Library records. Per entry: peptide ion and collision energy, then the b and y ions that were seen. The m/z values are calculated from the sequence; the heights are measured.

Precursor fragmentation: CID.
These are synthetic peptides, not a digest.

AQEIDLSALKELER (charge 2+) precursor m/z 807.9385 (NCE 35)
304.162[4] y2,329.146[19] b3,417.246[17] y3,429.756[3] y7++
442.230[7] b4,473.272[3] y8++,529.814[17] y9++,535.298[1] b10++
546.288[34] y4,557.257[21] b5,587.327[10] y10++,599.819[2] b11++
643.869[46] y11++,656.361[1] b12++,670.341[11] b6,674.383[46] y5
708.391[64] y12++,757.373[5] b7,772.420[11] y13++,787.467[41] y6
828.410[7] b8,858.504[50] y7,941.494[8] b9,945.536[100] y8
1058.620[78] y9,1069.589[2] b10,1173.647[92] y10,1198.631[12] b11
1286.731[29] y11,1311.715[5] b12,1415.774[28] y12,1440.758[10] b13

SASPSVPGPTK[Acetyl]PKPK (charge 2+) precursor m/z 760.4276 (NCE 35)
430.193[1] b5,469.313[3] y4,496.300[5] y9++,529.262[7] b6
545.835[2] y10++,637.877[21] y12++,639.419[2] y5,681.393[9] y13++
837.519[2] y7,894.541[2] y8,991.594[100] y9,1051.542[3] b11
1090.662[2] y10,1274.747[1] y12

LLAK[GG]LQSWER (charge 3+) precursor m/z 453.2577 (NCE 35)
175.119[1] y1,227.175[22] b2,289.140[2] y4++,298.213[2] b3
304.162[3] y2,327.221[2] b5++,353.169[2] y5++,391.250[9] b6++
409.711[5] y6++,434.766[4] b7++,490.241[5] y3,530.780[7] y7++
540.350[3] b4,566.299[100] y8++,577.273[19] y4,622.841[10] y9++
653.434[3] b5,705.331[2] y5,818.416[1] y6

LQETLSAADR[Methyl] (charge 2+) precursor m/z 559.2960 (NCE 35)
189.135[2] y1,242.150[31] b2,304.162[4] y2,371.193[15] b3
375.199[11] y3,438.725[1] y8++,446.236[17] y4,472.240[9] b4
502.754[9] y9++,533.268[57] y5,585.324[20] b5,646.352[19] y6
672.356[6] b6,743.393[4] b7,747.400[32] y7,814.430[2] b8
876.442[100] y8,929.457[2] b9

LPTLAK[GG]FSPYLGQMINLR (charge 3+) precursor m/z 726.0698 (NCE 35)
258.169[1] y4++,288.203[3] y2,312.192[4] b3,323.689[2] y5++
369.729[2] b6++,387.718[4] y6++,402.246[20] y3,416.229[1] y7++
425.276[5] b4,443.263[7] b7++,472.771[10] y8++,486.779[4] b8++
496.313[15] b5,515.330[37] y4,535.306[3] b9++,554.303[5] y9++
602.829[80] y10++,616.837[22] b10++,646.370[50] y5,673.379[35] b11++
701.890[13] b12++,738.451[14] b6,765.919[5] b13++,774.429[22] y6
831.451[100] y7,840.948[14] y13++,876.467[22] y14++,885.519[12] b7
887.982[10] b15++,933.009[4] y15++,944.535[23] y8,972.551[18] b8
983.533[10] y16++,1001.545[10] b17++,1032.059[6] y17++,1069.604[1] b9
1107.598[3] y9,1204.651[7] y10,1232.667[5] b10,1291.683[2] y11
1345.751[2] b11,1402.773[1] b12

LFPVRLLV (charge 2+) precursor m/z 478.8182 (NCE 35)
261.160[31] b2,348.742[100] y6++,358.213[1] b3,420.279[28] b7++
422.276[6] y7++,457.281[36] b4,599.424[1] y5,696.477[62] y6
839.550[2] b7